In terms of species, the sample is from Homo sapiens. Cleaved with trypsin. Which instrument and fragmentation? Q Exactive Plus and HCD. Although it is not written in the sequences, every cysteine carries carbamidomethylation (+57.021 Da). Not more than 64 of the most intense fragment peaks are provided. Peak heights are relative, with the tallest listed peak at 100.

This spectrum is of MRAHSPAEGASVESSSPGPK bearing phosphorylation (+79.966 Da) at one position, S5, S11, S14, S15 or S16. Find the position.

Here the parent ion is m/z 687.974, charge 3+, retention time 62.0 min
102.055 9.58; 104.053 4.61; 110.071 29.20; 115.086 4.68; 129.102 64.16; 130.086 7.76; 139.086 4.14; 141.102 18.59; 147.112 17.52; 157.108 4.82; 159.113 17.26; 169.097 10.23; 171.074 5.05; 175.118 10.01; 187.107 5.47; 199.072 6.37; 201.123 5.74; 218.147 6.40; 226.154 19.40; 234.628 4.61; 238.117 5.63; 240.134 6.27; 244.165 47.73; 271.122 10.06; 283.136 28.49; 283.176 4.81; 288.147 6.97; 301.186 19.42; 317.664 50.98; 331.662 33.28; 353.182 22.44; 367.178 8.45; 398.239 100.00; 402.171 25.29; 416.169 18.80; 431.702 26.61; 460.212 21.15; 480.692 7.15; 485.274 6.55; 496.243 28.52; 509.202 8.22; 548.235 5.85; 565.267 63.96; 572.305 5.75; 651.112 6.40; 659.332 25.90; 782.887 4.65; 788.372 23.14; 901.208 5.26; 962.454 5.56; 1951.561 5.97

Evidence: b7^2+ at 416.169, b8^2+ at 480.692 and b9^2+ at 509.202. Fits S5. Does not fit S11. What is seen for b7^2+ at 416.169, y7 at 659.332 and y8 at 788.372 fits S5 and does not fit S14. Ion(s) b7^2+ at 416.169, y7 at 659.332 and y8 at 788.372: match for S5, no match for S15. The site is S5, and the peptide is written MRAHS(ph)PAEGASVESSSPGPK.

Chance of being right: 0.99
Identified fragments:
147.112	y1
244.165	y2
301.186	y3
398.239	y4
485.274	y5
572.305	y6
659.332	y7
788.372	y8
288.147	b2
496.243	b4
416.169	b7^2+
480.692	b8^2+
509.202	b9^2+
129.102	y1-18
130.086	y1-17
226.154	y2-18
283.176	y3-18
234.628	y5-17^2+
271.122	b2-17
565.267	b5-98
283.136	b5-98^2+
331.662	b6-98^2+
367.178	b7-98^2+
431.702	b8-98^2+
460.212	b9-98^2+
141.102	int(PA-28)
159.113	int(SV-28)
169.097	int(PA)
187.107	int(SV)
102.055	imm. E
104.053	imm. M
110.071	imm. H